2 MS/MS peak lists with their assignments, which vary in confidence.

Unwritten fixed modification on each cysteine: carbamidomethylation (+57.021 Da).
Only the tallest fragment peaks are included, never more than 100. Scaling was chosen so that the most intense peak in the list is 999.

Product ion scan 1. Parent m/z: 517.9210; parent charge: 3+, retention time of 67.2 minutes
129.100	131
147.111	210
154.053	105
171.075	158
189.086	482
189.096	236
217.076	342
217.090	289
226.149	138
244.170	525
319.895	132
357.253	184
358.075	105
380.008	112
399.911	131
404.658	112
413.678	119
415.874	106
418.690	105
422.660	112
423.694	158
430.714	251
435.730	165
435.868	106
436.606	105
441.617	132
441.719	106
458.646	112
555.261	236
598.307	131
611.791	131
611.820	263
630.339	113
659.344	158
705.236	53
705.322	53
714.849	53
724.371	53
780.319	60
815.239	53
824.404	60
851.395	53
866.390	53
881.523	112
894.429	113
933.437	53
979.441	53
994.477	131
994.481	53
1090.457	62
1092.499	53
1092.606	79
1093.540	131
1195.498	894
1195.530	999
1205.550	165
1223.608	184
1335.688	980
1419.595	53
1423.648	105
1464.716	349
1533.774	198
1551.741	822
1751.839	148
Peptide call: SELIDAIAASADIPK with a calcium ion in place of two protons (+37.947 Da) (unlocalised)
Assignment confidence: 90%
Competing matches: nothing close
Neutral mass: 1550.741 Da
Fragment matches: 147.111 (y1 +K); 244.170 (y2 +P); 357.253 (y3 +I); 630.339 (y6 +SAD); 555.261 (y11++); 611.791 (y12++ +I); 1335.688 (y13 +L); 1464.716 (y14 +E); 851.395 (b8); 1195.530 (b12); 1092.499 (y11-NH3); 1205.550 (y12-NH3); 659.344 (y13-H2O++); 189.086 (a2)

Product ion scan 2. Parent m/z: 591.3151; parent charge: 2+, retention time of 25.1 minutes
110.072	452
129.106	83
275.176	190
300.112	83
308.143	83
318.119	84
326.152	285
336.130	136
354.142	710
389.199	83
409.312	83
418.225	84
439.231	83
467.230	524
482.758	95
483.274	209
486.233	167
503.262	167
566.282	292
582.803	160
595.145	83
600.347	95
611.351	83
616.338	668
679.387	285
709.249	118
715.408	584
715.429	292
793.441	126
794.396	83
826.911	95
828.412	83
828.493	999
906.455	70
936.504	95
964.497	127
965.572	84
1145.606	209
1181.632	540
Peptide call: unassigned
Neutral mass: 1180.616 Da

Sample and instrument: Peptides were generated by digestion with trypsin. The measurements were made on Orbitrap Fusion.